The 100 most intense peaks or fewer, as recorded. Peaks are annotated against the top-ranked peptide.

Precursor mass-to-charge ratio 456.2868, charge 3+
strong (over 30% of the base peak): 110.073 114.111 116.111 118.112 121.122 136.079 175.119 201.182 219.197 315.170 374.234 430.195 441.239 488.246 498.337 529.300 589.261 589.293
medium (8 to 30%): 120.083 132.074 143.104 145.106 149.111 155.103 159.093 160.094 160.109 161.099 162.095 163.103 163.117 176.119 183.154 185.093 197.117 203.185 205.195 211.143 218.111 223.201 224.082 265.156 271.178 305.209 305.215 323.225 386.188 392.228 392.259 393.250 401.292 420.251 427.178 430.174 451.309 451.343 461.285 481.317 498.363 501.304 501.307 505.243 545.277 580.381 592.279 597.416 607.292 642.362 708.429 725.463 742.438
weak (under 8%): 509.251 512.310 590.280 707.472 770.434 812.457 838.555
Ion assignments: immonium H 110.07, reporter ion 114.11, reporter ion 116.11, reporter ion 118.11, reporter ion 121.12, y1 175.12, b2++ 265.16, y2-NH3 271.18, whole tag 305.22, y3 401.29, y4-NH3 481.32, y4 498.34, a2 501.31, b2 529.30, y5-NH3 580.38, y5 597.42, y6-NH3 708.43, y6 725.46, b4 770.43, y7 838.56
Interpretation: (itraq8)-SHLQVPILR
Match confidence: 0.99
Could also be: none in contention
Modifications: an iTRAQ 8-plex tag on the N-terminus
Elemental formula: C55[13C]7H107N18[15N]O15
Precursor mass error: -1.0 ppm
Matched intensity: 35%
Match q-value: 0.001
Source protein: Phosphodiesterase (PDE1B, A0ABI8A1Y7)
Protein positions: 10-18
Precursor neutral mass: 1365.839 Da

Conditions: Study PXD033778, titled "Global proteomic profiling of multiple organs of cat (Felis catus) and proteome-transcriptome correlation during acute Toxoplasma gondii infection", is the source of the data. The sample comes from Felis catus. The peptides result from digestion with trypsin. These spectra were measured on TripleTOF 5600.